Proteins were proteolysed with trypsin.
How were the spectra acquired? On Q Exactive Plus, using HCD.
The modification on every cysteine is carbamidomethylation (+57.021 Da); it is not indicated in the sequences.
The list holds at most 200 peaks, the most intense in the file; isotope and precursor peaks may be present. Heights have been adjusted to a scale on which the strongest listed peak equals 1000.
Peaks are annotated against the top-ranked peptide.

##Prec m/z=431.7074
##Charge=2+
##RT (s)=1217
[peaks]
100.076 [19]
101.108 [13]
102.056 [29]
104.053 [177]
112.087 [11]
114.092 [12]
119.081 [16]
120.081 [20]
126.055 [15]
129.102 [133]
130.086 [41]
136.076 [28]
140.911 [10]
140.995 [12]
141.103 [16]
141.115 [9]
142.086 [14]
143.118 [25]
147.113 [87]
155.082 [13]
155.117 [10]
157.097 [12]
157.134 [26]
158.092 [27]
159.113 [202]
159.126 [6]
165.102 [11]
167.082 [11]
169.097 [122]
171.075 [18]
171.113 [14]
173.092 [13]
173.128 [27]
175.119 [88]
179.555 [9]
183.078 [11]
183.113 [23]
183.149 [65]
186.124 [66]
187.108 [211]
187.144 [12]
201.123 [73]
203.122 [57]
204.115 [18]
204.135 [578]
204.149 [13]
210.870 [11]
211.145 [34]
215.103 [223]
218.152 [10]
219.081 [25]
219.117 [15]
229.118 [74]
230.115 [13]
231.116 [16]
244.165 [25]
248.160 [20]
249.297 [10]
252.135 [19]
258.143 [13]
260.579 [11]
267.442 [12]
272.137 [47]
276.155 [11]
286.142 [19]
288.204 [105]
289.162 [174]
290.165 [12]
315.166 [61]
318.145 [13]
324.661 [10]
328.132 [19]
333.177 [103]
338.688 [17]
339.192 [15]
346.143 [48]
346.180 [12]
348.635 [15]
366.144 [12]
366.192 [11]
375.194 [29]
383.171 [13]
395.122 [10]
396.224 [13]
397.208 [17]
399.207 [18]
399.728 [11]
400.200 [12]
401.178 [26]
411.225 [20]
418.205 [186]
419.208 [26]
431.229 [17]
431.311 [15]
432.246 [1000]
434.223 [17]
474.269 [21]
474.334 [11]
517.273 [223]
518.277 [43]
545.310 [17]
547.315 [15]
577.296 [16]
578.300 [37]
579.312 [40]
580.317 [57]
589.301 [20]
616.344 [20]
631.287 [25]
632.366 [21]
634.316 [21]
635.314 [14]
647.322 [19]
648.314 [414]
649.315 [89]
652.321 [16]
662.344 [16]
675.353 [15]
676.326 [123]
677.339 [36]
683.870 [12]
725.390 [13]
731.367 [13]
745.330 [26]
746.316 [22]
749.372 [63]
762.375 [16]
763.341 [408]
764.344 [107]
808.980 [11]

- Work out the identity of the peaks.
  [(648.31, "y5"), (763.34, "y6"), (517.27, "y4"), (215.10, "b2"), (187.11, "a2"), (418.21, "y3"), (104.05, "Imm-M"), (289.16, "y2"), (764.34, "y6 isotope"), (649.32, "y5 isotope"), (175.12, "y1"), (229.12, "int. VE"), (201.12, "int. VE-CO"), (203.12, "int. MV-CO"), (346.14, "b3"), (272.14, "y2-NH3"), (518.28, "y4 isotope"), (102.06, "Imm-E"), (158.09, "y1-NH3"), (419.21, "y3 isotope"), (401.18, "y3-NH3"), (745.33, "y6-H2O"), (631.29, "y5-NH3"), (746.32, "y6-NH3"), (328.13, "b3-H2O"), (231.12, "int. MV"), (318.15, "a3"), (290.17, "y2 isotope"), (112.09, "Imm-R-NH3"), (324.66, "y5²⁺")]

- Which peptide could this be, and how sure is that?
  VDMVENR, near certain, 99%

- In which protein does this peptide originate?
  argininosuccinate synthase (AXG93_2982s1080, A0A176VXQ1), residues 395 to 401; it is shared, with other genes numbering 1.